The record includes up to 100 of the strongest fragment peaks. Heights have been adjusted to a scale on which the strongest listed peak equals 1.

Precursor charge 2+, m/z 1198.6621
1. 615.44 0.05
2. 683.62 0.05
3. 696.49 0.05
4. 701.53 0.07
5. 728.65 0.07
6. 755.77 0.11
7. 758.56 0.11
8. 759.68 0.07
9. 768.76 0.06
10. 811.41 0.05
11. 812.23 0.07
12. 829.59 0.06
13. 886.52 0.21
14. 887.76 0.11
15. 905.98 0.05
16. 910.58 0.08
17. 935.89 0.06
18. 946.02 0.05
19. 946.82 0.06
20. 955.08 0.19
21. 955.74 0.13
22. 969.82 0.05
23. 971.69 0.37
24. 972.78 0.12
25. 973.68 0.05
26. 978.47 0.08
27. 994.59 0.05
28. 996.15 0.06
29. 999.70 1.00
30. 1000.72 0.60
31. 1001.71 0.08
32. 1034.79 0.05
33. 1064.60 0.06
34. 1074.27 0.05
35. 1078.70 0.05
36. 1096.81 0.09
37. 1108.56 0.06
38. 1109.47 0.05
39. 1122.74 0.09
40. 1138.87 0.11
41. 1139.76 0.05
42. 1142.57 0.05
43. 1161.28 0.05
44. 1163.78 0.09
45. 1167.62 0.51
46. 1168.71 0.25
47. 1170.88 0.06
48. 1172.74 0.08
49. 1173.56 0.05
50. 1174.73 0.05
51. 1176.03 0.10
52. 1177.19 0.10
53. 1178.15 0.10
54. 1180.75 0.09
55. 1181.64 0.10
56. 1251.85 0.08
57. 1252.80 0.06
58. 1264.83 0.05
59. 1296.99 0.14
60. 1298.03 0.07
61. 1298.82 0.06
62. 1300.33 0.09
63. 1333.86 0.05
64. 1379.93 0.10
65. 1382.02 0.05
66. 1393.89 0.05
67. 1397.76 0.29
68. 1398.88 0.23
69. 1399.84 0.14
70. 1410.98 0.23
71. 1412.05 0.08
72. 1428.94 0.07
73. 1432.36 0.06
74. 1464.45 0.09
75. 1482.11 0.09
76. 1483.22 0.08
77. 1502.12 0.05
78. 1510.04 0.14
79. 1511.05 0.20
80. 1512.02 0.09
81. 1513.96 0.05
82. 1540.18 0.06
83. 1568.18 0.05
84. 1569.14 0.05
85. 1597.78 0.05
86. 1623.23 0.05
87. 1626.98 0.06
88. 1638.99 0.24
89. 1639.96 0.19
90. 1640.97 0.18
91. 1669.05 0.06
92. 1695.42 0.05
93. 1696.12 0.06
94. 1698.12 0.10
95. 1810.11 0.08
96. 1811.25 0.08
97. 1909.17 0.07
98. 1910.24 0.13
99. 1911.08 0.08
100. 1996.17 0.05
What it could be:
* (+26.02)-RGVEFLTGLPVTNVEGNVIDLK | 65%
Identified fragments: 999.70 -> b9, 1000.72 -> b9 iso1, 971.69 -> a9, 1397.76 -> y13, 1638.99 -> b15, 1398.88 -> y13 iso1, 1410.98 -> b13, 886.52 -> b8, 1511.05 -> y14, 1639.96 -> b15 iso1, 1296.99 -> b12, 1510.04 -> b14, 758.56 -> y7, 1379.93 -> y13-H2O, 1512.02 -> y14 iso1, 1096.81 -> b10, 1412.05 -> b13 iso1, 1810.11 -> b17, 1811.25 -> b17 iso1, 701.53 -> y6, 759.68 -> y7 iso1, 1298.03 -> b12 iso1, 1909.17 -> b18, 728.65 -> b6, 829.59 -> b7, 1696.12 -> b16, 1669.05 -> y16, 615.44 -> b5, 1393.89 -> b13-NH3, 1569.14 -> y15 iso1, 1568.18 -> y15, 683.62 -> y6-H2O, 969.82 -> y9-NH3, 1078.70 -> b10-H2O

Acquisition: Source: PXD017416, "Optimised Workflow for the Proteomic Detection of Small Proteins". Species: Bacillus subtilis subsp. subtilis str. 168. Digestion of the proteins employed trypsin. Fragmentation: CID. Low-resolution MS/MS; allow 0.5 m/z on fragment masses.